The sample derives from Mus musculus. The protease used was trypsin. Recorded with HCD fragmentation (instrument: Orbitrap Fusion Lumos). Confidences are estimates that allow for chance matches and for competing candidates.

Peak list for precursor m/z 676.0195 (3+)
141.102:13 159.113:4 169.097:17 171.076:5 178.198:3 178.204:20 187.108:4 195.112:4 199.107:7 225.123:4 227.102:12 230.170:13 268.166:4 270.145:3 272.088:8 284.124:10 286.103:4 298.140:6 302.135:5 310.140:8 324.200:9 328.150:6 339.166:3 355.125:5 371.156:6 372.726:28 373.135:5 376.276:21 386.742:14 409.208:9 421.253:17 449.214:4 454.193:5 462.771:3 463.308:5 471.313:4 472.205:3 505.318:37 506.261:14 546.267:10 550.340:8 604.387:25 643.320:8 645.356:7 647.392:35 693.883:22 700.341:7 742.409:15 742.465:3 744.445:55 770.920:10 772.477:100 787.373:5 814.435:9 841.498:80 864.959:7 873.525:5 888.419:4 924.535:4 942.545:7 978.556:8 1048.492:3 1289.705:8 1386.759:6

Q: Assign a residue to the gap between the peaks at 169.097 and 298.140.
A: The distance between the peaks is 129.043, which fits the residue mass of glutamate (E), 129.043.

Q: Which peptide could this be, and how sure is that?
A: APETSGPPPVDHPPPSSK(tmt) [0.99]

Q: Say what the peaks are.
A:
* 841.498 = y6
* 744.445 = y5
* 647.392 = y4
* 372.726 = y5++
* 693.883 = y11++
* 376.276 = y1
* 169.097 = b2
* 421.253 = y6++
* 742.409 = y12++
* 506.261 = internal PPPVD
* 230.170 = tag ion
* 141.102 = a2
* 227.102 = internal PE
* 770.920 = y13++
* 546.267 = internal PPVDH
* 409.208 = internal PPVD
* 814.435 = y14++
* 324.200 = y4++
* 643.320 = internal PPPVDH
* 1289.705 = y10
* 310.140 = internal PET-H2O
* 978.556 = y7
* 550.340 = y3
* 864.959 = y15++
* 645.356 = y10++
* 199.107 = internal PE-CO
* 328.150 = internal PET
* 298.140 = b3
* 1386.759 = y11
* 463.308 = y2
* 195.112 = internal PP
* 449.214 = internal PVDH
* 270.145 = a3
* 339.166 = internal SGPP
* 472.205 = internal PETSG
* 1048.492 = b11

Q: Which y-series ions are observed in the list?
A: y1, y2, y3, y4, y5, y6, y7, y10, y11, y12, y13, y14 and y15.

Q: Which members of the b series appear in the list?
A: b2, b3 and b11.

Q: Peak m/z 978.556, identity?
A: The ion at m/z 978.556 is y7, corresponding to the last 7 residues (HPPPSSK), charge 1+.

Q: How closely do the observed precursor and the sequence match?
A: Against the calculated m/z of 676.0196, the error is -0.2 ppm.